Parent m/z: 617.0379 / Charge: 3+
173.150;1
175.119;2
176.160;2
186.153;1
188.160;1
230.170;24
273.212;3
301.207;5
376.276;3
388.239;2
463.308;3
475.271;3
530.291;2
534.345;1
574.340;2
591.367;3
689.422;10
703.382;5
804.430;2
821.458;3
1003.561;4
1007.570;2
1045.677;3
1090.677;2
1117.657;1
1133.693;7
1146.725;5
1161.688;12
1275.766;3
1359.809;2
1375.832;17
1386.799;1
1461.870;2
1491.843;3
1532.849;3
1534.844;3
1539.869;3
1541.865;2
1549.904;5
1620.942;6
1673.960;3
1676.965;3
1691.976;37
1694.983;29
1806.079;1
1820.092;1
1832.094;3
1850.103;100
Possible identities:
#1 [TMT6plex]-ASSVETK[TMT6plex]PGASK[TMT6plex] (99%)
Modifications: a TMT 6/10/11-plex tag on the N-terminus, a TMT 6/10/11-plex tag on K7 and a TMT 6/10/11-plex tag on K12
Calculated mass: 1848.0925 Da
Precursor mass error: -0.3 ppm
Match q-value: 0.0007
Protein match: Histone H1.1 (H1-1, Q02539)
Location: 114-125
Organism: Homo sapiens
Stretches of unproven order: none
Peak annotations: cleaved tag 230.170, b7 1161.688, a7 1133.693, b1 301.207, y7 1146.725, b5 703.382, y1 376.276, b3 475.271, y2 463.308, a1 273.212, y6 1045.677, y4 591.367, y8 1275.766, b6 804.430, b4 574.340, b2 388.239, y10 1461.870, b10 1386.799, y3 534.345

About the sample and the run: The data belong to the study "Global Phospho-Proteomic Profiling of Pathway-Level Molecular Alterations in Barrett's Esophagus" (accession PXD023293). The sample was sourced from Homo sapiens. Sample details: material: esophageal biopsy; multiplexed: Barrett's esophagus, paired adjacent normal and non-Barrett's control biopsies. Digest: trypsin. Acquired on Q Exactive HF-X. Peaks come from MaxQuant's processed lists, in which most multiply charged fragments are given as 1+.